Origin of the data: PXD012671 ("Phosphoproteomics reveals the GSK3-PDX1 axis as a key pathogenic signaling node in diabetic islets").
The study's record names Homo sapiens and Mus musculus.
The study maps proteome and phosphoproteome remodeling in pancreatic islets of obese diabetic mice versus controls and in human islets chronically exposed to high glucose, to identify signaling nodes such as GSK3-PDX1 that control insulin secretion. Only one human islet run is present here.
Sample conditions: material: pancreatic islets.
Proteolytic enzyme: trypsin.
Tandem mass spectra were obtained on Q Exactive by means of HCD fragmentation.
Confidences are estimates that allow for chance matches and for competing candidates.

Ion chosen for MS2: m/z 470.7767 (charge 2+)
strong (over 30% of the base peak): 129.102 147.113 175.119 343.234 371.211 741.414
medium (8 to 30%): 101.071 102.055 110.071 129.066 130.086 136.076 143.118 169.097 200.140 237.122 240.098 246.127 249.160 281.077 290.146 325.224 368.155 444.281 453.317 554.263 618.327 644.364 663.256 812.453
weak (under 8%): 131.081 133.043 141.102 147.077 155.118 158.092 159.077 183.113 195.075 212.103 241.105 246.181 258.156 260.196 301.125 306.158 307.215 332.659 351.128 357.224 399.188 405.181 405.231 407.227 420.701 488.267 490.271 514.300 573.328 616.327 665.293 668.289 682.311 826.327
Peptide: KAPAETPVK
Certainty: near certain, 99%
Calculated monoisotopic mass: 939.5389 Da | Error: -0.1 ppm | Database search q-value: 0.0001 | Precursor neutral mass: 939.539 Da
Fragment ions: 102.055 is imm. E | 129.102 is y1-H2O | 130.086 is y1-NH3 | 147.113 is y1 | 183.113 is b2-NH3 | 200.140 is b2 | 246.181 is y2 | 325.224 is y3-H2O | 343.234 is y3 | 371.211 is y7^2 | 399.188 is internal-PAET | 444.281 is y4 | 573.328 is y5 | 644.364 is y6 | 741.414 is y7 | 812.453 is y8